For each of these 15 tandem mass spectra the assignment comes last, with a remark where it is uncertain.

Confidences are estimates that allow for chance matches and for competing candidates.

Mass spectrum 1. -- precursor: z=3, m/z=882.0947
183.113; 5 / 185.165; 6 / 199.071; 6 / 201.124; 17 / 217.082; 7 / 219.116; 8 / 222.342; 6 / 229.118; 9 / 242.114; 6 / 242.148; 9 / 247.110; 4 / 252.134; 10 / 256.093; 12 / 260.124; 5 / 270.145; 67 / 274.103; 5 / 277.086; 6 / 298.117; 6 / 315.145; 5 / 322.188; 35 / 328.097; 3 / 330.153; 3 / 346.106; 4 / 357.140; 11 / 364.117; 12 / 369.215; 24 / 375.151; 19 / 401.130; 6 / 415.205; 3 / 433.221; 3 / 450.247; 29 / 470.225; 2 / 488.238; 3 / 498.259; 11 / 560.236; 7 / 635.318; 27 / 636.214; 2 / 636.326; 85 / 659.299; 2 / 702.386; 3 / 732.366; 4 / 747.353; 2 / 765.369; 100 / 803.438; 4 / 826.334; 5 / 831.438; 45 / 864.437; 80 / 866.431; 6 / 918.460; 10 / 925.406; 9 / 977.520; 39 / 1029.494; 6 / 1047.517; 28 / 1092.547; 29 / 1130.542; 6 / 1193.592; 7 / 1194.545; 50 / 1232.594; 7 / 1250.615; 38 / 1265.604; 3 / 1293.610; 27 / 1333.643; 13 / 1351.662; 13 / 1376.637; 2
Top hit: (fo)-LQVEHPVSEM(ox)VTGTDLVEWQFR [strong]
Elemental formula: C117H178N30O38S; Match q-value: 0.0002
Peak identities: 322.19 is y2 | 450.25 is y3 | 636.33 is y4 | 765.37 is y5 | 864.44 is y6 | 977.52 is y7 | 1092.55 is y8 | 1193.59 is y9 | 1250.62 is y10 | 1351.66 is y11 | 270.15 is b2 | 369.22 is b3 | 498.26 is b4 | 635.32 is b5 | 732.37 is b6 | 831.44 is b7 | 918.46 is b8 | 1047.52 is b9 | 1194.55 is b10 | 1293.61 is b11 | 433.22 is y3-17 | 747.35 is y5-18 | 1333.64 is y11-18 | 252.13 is b2-18 | 1029.49 is b9-18 | 1130.54 is b10-64 | 242.15 is a2 | 803.44 is a7 | 183.11 is VT-18 internal | 199.07 is SE-18 internal | 201.12 is VT internal | 217.08 is SE internal | 219.12 is M(ox)V-28 internal | 229.12 is VE internal | 242.11 is TGT-18 internal | 247.11 is M(ox)V internal | 256.09 is GTD-18 internal | 260.12 is TGT internal | 274.10 is GTD internal | 277.09 is EM(ox) internal | 315.15 is WQ internal | 346.11 is SEM(ox)-18 internal | 364.12 is SEM(ox) internal | 375.15 is TGTD internal | 560.24 is PVSEM(ox) internal

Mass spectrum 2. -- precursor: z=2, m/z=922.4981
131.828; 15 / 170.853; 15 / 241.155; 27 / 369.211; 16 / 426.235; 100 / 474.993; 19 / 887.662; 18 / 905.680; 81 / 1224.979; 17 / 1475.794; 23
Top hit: (fo)-VLQGLEIELQSQLSMK [weak]
Peak identities: 1475.79 is y13 | 241.16 is b2 | 369.21 is b3 | 426.24 is b4

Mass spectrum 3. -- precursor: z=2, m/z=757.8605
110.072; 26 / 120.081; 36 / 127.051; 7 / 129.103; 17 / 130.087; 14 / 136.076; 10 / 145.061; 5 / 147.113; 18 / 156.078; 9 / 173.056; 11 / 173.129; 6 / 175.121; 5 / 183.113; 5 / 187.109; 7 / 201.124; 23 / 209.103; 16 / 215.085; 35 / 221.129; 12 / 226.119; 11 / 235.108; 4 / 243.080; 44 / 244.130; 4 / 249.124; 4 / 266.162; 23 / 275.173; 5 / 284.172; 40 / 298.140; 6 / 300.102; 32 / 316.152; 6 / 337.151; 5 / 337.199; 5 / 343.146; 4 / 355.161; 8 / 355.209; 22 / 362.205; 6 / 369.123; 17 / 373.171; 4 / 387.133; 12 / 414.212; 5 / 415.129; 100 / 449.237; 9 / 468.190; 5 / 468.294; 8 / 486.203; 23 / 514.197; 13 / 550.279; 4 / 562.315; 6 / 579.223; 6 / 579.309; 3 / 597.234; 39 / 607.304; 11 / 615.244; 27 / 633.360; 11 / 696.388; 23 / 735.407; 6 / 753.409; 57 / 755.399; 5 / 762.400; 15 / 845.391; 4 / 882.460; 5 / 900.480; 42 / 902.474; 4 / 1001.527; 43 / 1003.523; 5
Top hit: C(pyrocam)VGDVTFGPMLAHK [moderate]
Peak identities: 147.11 is y1 | 284.17 is y2 | 355.21 is y3 | 468.29 is y4 | 696.39 is y6 | 753.41 is y7 | 900.48 is y8 | 1001.53 is y9 | 243.08 is b2 | 300.10 is b3 | 415.13 is b4 | 514.20 is b5 | 615.24 is b6 | 129.10 is y1-18 | 130.09 is y1-17 | 266.16 is y2-18 | 337.20 is y3-18 | 597.23 is b6-18 | 215.09 is a2 | 387.13 is a4 | 486.20 is a5 | 145.06 is GD-28 internal | 173.06 is GD internal | 173.13 is VT-28 internal | 183.11 is VT-18 internal | 201.12 is VT internal | 209.10 is AH internal | 221.13 is TF-28 internal | 249.12 is TF internal | 298.14 is DVT-18 internal | 316.15 is DVT internal | 373.17 is GDVT internal | 550.28 is PMLAH internal | 110.07 is imm(H) | 120.08 is imm(F)

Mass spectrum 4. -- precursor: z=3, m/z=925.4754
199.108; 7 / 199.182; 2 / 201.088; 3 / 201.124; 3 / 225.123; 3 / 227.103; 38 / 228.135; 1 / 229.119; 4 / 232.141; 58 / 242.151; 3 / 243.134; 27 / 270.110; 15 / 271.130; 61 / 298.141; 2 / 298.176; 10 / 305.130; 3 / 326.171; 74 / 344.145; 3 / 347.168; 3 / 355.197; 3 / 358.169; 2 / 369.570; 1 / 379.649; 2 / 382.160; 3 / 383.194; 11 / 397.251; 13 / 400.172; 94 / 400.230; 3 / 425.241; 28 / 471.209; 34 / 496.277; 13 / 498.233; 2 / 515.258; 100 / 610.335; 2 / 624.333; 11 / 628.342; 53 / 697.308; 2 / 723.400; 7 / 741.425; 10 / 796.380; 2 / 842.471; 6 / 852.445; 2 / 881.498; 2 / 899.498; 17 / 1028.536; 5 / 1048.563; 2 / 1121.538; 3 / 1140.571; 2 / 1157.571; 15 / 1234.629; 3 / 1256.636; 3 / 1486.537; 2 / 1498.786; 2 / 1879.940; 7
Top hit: (fo)-EIEAPEVVPGDILQVEEGTIIPADGR [strong]
Elemental formula: C121H196N30O44; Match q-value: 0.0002
Peak identities: 232.14 is y2 | 347.17 is y3 | 515.26 is y5 | 628.34 is y6 | 741.43 is y7 | 842.47 is y8 | 899.50 is y9 | 1028.54 is y10 | 1157.57 is y11 | 1256.64 is y12 | 271.13 is b2 | 400.17 is b3 | 471.21 is b4 | 697.31 is b6 | 796.38 is b7 | 498.23 is y5-17 | 610.34 is y6-18 | 881.50 is y9-18 | 1140.57 is y11-17 | 382.16 is b3-18 | 243.13 is a2 | 199.11 is PE-28 internal | 201.09 is EA internal | 201.12 is EV-28 internal | 227.10 is PE internal | 228.14 is QV internal | 229.12 is EV internal | 242.15 is LQ internal | 270.11 is PGD internal | 298.14 is EAP internal | 326.17 is PEV internal | 383.19 is PGDI internal | 425.24 is PEVV internal | 496.28 is PGDIL internal | 624.33 is PGDILQ internal

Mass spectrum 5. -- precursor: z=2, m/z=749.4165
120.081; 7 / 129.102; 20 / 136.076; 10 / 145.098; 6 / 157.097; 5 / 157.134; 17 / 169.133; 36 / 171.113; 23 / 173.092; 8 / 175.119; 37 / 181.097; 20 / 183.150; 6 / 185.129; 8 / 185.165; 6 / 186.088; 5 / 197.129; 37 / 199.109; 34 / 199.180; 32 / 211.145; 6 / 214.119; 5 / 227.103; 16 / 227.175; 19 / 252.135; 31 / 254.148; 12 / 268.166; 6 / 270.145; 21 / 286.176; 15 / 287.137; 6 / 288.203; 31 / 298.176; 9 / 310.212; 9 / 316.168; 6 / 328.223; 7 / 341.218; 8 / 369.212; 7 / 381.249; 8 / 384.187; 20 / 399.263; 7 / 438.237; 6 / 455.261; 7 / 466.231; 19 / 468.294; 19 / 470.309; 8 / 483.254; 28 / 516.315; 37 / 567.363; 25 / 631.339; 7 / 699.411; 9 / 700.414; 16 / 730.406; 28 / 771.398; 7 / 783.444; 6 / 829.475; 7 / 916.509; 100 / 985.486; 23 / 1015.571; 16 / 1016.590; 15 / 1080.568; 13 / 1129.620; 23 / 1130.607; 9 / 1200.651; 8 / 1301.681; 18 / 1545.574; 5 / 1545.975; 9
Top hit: VPTANVSVVDLT(fo)VR [strong]
Elemental formula: C65H112N18O22; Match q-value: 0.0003
Peak identities: 175.12 is y1 | 516.32 is y4 | 631.34 is y5 | 730.41 is y6 | 829.48 is y7 | 916.51 is y8 | 1015.57 is y9 | 1129.62 is y10 | 1200.65 is y11 | 1301.68 is y12 | 197.13 is b2 | 298.18 is b3 | 369.21 is b4 | 483.25 is b5 | 466.23 is b5-17 | 169.13 is a2 | 341.22 is a4 | 455.26 is a5 | 145.10 is TA-28 internal | 171.11 is PT-28 internal | 173.09 is TA internal | 181.10 is PT-18 internal | 186.09 is AN internal | 199.11 is PT internal | 214.12 is NV internal | 252.14 is PTA-18 internal | 268.17 is VSV-18 internal | 270.15 is PTA internal | 286.18 is VSV internal | 384.19 is PTAN internal

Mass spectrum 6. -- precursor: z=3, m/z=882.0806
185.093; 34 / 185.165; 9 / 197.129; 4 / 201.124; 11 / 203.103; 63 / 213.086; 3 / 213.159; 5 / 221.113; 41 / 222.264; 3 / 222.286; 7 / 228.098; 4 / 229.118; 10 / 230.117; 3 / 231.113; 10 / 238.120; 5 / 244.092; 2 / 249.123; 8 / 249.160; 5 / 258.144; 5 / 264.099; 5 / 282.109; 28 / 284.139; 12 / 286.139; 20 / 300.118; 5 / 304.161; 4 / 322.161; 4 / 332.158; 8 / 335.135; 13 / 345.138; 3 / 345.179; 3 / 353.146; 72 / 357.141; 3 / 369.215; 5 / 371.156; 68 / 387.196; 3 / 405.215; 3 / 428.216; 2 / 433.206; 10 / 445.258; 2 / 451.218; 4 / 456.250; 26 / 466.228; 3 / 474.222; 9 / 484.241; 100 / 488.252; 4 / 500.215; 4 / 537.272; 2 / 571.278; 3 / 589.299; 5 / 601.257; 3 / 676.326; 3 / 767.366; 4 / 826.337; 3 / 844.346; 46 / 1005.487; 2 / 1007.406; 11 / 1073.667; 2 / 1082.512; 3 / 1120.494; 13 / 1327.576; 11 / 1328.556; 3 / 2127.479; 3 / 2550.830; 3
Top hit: DPSAIPWSETGADYIVESTGVFTTT [strong]
Elemental formula: C118H174N26O43; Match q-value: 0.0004; Peptide ends: one end was not made by the enzyme
Peak identities: 221.11 is y2 | 322.16 is y3 | 213.09 is b2 | 300.12 is b3 | 371.16 is b4 | 484.24 is b5 | 767.37 is b7 | 1327.58 is b13 | 203.10 is y2-18 | 451.22 is y4-18 | 282.11 is b3-18 | 353.15 is b4-18 | 466.23 is b5-18 | 185.09 is a2 | 185.17 is IV-28 internal | 201.12 is VE-28 internal | 213.16 is IV internal | 229.12 is VE internal | 231.11 is FT-18 internal | 244.09 is GAD internal | 249.12 is FT internal | 258.14 is TGV internal | 284.14 is PW internal | 345.14 is TGAD internal | 345.18 is STGV internal | 369.22 is PSAI internal | 405.22 is TGVF internal | 500.22 is PWSE internal | 601.26 is PWSET internal

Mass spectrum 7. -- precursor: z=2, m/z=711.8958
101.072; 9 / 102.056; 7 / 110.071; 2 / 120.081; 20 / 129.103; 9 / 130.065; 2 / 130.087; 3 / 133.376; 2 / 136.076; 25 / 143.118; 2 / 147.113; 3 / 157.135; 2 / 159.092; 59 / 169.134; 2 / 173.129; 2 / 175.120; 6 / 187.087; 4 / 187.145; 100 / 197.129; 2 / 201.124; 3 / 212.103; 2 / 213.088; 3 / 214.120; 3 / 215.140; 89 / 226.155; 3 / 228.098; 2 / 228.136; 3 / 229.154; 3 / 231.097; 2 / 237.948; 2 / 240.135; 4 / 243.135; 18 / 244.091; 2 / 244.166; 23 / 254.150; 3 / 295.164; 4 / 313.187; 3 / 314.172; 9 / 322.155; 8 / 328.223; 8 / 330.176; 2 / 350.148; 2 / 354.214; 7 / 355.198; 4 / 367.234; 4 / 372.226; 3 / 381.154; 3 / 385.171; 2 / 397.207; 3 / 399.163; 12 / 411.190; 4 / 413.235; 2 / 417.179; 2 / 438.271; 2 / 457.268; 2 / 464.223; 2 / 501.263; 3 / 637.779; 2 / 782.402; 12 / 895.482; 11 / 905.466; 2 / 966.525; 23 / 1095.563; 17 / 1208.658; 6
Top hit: TLLEAID(-h2o)AIEQPK [strong]
Elemental formula: C64H107N15O21; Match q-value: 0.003
Peak identities: 147.11 is y1 | 244.17 is y2 | 372.23 is y3 | 501.26 is y4 | 782.40 is y7 | 895.48 is y8 | 966.53 is y9 | 1095.56 is y10 | 1208.66 is y11 | 215.14 is b2 | 328.22 is b3 | 457.27 is b4 | 129.10 is y1-18 | 130.09 is y1-17 | 226.16 is y2-18 | 354.21 is y3-18 | 355.20 is y3-17 | 197.13 is b2-18 | 187.15 is a2 | 243.14 is LE internal | 314.17 is LEA internal | 411.19 is EAID(-h2o) internal | 101.07 is imm(Q) | 102.06 is imm(E)

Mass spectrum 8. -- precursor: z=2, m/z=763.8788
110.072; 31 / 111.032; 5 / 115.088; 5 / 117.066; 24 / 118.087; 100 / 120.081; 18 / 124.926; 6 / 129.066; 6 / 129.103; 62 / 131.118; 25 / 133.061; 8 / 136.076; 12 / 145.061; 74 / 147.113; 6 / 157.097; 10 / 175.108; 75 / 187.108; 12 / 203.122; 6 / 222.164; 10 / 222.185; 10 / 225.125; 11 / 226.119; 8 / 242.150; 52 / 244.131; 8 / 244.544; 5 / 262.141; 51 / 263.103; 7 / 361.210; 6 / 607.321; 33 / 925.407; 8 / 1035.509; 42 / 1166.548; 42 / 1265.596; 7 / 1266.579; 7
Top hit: LQVEHPTTEMVSGV [very strong]
Elemental formula: C65H107N17O23S; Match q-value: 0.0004; Peptide ends: one end was not made by the enzyme
Peak identities: 118.09 is y1 | 175.11 is y2 | 262.14 is y3 | 361.21 is y4 | 242.15 is b2 | 607.32 is b5 | 1035.51 is b9 | 1166.55 is b10 | 157.10 is y2-18 | 244.13 is y3-18 | 225.13 is b2-17 | 117.07 is SG-28 internal | 145.06 is SG internal | 187.11 is VS internal | 110.07 is imm(H)

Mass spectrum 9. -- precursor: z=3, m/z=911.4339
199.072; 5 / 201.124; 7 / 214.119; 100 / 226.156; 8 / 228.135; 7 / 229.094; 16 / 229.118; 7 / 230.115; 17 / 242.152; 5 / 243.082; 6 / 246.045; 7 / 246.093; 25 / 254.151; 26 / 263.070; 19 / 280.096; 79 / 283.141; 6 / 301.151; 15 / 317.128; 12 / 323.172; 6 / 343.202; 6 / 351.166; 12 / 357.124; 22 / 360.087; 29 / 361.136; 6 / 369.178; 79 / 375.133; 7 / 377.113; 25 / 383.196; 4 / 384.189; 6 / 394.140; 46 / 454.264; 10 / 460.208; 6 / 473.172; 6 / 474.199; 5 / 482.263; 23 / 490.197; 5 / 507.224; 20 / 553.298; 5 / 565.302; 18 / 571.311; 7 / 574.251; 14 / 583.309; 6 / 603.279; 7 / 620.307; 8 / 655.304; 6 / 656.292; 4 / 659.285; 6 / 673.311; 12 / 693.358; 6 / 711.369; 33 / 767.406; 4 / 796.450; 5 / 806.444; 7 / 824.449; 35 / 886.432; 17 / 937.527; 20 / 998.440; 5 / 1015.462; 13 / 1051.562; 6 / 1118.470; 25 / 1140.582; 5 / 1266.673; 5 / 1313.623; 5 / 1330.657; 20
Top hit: NVSTGDVNVEMNAAPGVDLTQLLNNM(ox) [strong]
Elemental formula: C112H186N32O43S2; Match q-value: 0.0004; Peptide ends: one end was not made by the enzyme
Peak identities: 280.10 is y2 | 394.14 is y3 | 507.22 is y4 | 620.31 is y5 | 1330.66 is y12 | 214.12 is b2 | 301.15 is b3 | 574.25 is b6 | 673.31 is b7 | 886.43 is b9 | 1015.46 is b10 | 263.07 is y2-17 | 377.11 is y3-17 | 490.20 is y4-17 | 603.28 is y5-17 | 1266.67 is y12-64 | 283.14 is b3-18 | 384.19 is b4-18 | 655.30 is b7-18 | 656.29 is b7-17 | 998.44 is b10-17 | 201.12 is VE-28 internal | 228.14 is LN internal | 229.09 is NN internal | 229.12 is VE internal | 230.12 is TQ internal | 242.15 is QL internal | 246.09 is MN internal | 254.15 is PGV internal | 317.13 is MNA internal | 357.12 is EMN-18 internal | 361.14 is STGD internal | 369.18 is PGVD internal | 375.13 is EMN internal | 482.26 is PGVDL internal | 583.31 is PGVDLT internal

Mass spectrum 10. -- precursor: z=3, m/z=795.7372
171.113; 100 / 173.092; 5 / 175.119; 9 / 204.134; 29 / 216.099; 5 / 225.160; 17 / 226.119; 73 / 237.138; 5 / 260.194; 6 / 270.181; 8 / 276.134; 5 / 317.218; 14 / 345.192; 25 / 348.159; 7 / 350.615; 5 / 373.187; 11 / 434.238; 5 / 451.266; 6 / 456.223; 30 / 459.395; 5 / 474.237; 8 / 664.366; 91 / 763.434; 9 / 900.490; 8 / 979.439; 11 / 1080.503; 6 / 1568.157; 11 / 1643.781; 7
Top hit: VAVPGAFTPTC(cam)QQQHVPSYLGK [strong]
Elemental formula: C107H165N29O31S; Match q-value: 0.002; Peptide ends: one end was not made by the enzyme
Peak identities: 204.13 is y2 | 317.22 is y3 | 664.37 is y6 | 763.43 is y7 | 900.49 is y8 | 171.11 is b2 | 270.18 is b3 | 226.12 is PGA internal | 276.13 is GAF internal | 373.19 is PGAF internal | 474.24 is PGAFT internal

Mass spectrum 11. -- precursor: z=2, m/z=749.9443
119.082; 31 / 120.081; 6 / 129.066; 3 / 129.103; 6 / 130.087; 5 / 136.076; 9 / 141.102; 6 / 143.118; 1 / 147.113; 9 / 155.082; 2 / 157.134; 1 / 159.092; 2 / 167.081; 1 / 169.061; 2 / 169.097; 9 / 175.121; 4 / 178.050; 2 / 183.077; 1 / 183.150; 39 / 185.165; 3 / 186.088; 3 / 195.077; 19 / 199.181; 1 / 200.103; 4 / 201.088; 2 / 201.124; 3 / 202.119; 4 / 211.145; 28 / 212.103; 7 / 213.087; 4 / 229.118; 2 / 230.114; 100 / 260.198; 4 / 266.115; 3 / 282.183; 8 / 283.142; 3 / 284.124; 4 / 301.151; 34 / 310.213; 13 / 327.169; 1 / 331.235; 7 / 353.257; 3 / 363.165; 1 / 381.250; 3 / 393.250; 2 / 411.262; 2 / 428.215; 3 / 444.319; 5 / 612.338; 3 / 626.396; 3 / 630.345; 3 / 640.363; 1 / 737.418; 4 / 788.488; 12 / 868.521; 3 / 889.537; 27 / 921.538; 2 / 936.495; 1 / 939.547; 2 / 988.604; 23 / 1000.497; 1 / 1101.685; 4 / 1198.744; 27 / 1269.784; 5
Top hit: TQAPIVTGTSVIAIK [very strong]
Elemental formula: C67H119N17O21; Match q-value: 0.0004; Peptide ends: one end was not made by the enzyme
Peak identities: 147.11 is y1 | 260.20 is y2 | 331.24 is y3 | 444.32 is y4 | 788.49 is y8 | 889.54 is y9 | 988.60 is y10 | 1101.69 is y11 | 1198.74 is y12 | 1269.78 is y13 | 230.11 is b2 | 301.15 is b3 | 129.10 is y1-18 | 130.09 is y1-17 | 212.10 is b2-18 | 213.09 is b2-17 | 283.14 is b3-18 | 284.12 is b3-17 | 202.12 is a2 | 141.10 is AP-28 internal | 169.10 is AP internal | 183.15 is PI-28 internal | 200.10 is QA internal | 201.12 is VT internal | 211.15 is PI internal | 282.18 is API internal | 310.21 is PIV internal | 381.25 is APIV internal | 411.26 is PIVT internal

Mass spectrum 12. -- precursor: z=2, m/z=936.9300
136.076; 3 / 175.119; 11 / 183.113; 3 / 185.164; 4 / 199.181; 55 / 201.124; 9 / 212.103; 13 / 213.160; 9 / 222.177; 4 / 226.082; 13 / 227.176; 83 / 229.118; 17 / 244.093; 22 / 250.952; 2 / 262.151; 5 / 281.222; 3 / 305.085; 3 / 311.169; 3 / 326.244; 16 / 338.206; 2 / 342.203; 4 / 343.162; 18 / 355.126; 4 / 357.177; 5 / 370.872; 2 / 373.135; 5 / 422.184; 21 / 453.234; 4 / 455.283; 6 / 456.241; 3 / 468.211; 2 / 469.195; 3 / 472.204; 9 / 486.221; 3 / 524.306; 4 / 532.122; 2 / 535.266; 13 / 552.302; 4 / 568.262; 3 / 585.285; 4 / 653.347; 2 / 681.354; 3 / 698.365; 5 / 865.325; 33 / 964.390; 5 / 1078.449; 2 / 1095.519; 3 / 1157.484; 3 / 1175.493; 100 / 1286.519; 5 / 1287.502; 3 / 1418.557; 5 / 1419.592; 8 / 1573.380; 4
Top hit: ILVENEPNVSY(ph)IC(cam)SR [very strong]
Elemental formula: C77H126N21O29PS
Peak identities: 175.12 is y1 | 262.15 is y2 | 422.18 is y3 | 535.27 is y4 | 865.33 is y6 | 964.39 is y7 | 1078.45 is y8 | 1175.49 is y9 | 1418.56 is y11 | 227.18 is b2 | 326.24 is b3 | 455.28 is b4 | 698.37 is b6 | 1157.48 is y9-18 | 1286.52 is y10-18 | 1287.50 is y10-17 | 552.30 is b5-17 | 681.35 is b6-17 | 199.18 is a2 | 185.16 is LV-28 internal | 201.12 is VE-28 internal | 212.10 is PN internal | 213.16 is LV internal | 226.08 is EN-18 internal | 229.12 is VE internal | 244.09 is EN internal | 311.17 is PNV internal | 342.20 is LVE internal | 343.16 is VEN internal | 355.13 is ENE-18 internal | 373.14 is ENE internal | 472.20 is VENE internal | 136.08 is imm(Y)

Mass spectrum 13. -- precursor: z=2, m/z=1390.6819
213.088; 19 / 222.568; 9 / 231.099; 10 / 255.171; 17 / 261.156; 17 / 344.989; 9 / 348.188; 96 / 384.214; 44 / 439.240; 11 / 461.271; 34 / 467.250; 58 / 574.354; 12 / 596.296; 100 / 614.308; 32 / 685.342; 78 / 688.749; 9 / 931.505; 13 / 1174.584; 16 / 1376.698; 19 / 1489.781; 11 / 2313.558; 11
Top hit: (fo)-LLETEAFEDNTITTGWLDELISNK [weak]
Peak identities: 261.16 is y2 | 348.19 is y3 | 461.27 is y4 | 574.35 is y5 | 931.51 is y8 | 1376.70 is y12 | 1489.78 is y13 | 255.17 is b2 | 384.21 is b3 | 614.31 is b5 | 685.34 is b6 | 467.25 is b4-18 | 596.30 is b5-18 | 213.09 is ET-18 internal | 231.10 is ET internal

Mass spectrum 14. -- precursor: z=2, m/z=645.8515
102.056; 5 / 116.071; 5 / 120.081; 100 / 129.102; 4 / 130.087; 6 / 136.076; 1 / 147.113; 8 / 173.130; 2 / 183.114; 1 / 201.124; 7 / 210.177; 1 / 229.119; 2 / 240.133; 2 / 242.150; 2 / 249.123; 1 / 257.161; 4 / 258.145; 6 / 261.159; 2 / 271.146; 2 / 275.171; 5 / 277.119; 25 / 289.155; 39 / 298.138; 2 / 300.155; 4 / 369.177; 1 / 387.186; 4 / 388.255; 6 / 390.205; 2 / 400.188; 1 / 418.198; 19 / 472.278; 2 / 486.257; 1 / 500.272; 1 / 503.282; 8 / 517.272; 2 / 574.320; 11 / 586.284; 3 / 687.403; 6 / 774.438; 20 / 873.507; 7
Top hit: (fo)-IFEVSLADLQK [strong]
Elemental formula: C59H95N13O19; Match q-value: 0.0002
Peak identities: 147.11 is y1 | 275.17 is y2 | 388.26 is y3 | 503.28 is y4 | 574.32 is y5 | 687.40 is y6 | 774.44 is y7 | 873.51 is y8 | 289.16 is b2 | 418.20 is b3 | 517.27 is b4 | 129.10 is y1-18 | 130.09 is y1-17 | 257.16 is y2-18 | 258.15 is y2-17 | 486.26 is y4-17 | 271.15 is b2-18 | 400.19 is b3-18 | 586.28 is b5-18 | 261.16 is a2 | 390.21 is a3 | 173.13 is SL-28 internal | 183.11 is SL-18 internal | 201.12 is SL internal | 229.12 is EV internal | 242.15 is LQ internal | 249.12 is FE-28 internal | 277.12 is FE internal | 300.16 is LAD internal | 387.19 is SLAD internal | 102.06 is imm(E) | 120.08 is imm(F)

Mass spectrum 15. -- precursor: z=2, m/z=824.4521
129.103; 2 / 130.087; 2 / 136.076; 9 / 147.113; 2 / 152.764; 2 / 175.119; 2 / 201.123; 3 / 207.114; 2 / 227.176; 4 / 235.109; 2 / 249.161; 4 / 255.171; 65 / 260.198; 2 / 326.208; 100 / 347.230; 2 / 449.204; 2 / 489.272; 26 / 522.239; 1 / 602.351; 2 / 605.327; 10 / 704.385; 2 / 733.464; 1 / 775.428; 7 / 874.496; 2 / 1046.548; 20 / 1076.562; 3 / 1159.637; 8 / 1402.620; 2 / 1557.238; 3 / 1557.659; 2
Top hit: (fo)-LLAYLGDVAVNGSSIK [strong]
Elemental formula: C74H122N18O24; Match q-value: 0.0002
Peak identities: 147.11 is y1 | 260.20 is y2 | 347.23 is y3 | 605.33 is y6 | 775.43 is y8 | 874.50 is y9 | 1046.55 is y11 | 1159.64 is y12 | 255.17 is b2 | 326.21 is b3 | 489.27 is b4 | 602.35 is b5 | 129.10 is y1-18 | 130.09 is y1-17 | 227.18 is a2 | 201.12 is SI internal | 207.11 is AY-28 internal | 235.11 is AY internal | 449.20 is YLGD internal | 136.08 is imm(Y)

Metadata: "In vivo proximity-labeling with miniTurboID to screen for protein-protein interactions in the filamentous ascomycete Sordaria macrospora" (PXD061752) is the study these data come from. The material is from Sordaria macrospora. The digesting enzyme was trypsin. Spectrometer: Q Exactive HF. Charge deconvolution was applied to those fragments whose charge was readable.